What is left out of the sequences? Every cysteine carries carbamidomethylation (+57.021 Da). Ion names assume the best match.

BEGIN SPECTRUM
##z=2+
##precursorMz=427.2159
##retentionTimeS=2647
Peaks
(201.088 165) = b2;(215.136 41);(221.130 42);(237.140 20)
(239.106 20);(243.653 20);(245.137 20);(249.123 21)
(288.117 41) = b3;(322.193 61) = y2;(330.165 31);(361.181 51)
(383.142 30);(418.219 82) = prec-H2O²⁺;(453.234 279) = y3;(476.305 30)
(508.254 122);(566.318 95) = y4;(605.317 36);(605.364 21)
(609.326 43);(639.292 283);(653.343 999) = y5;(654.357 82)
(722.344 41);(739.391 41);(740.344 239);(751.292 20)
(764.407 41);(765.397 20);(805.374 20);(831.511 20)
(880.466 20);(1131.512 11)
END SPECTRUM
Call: AESLMFR
P(correct): 0.95
PTMs: none
Chemical formula: C37H60N10O11S
Precursor error: +1.0 ppm
Share of listed intensity explained: 55%
Bonds covered: 4 of 6
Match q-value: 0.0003
Measured neutral mass: 852.417 Da

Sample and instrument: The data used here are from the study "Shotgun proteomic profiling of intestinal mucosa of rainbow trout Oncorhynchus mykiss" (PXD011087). Sample origin: Oncorhynchus mykiss. Sample details: material: posterior intestinal mucosa; treatment: mock exposure (sterile tryptic soya broth); time: 3 days post exposure; extract: FASP tryptic digest. Proteins were cut into peptides with trypsin. Measured on TripleTOF 5600.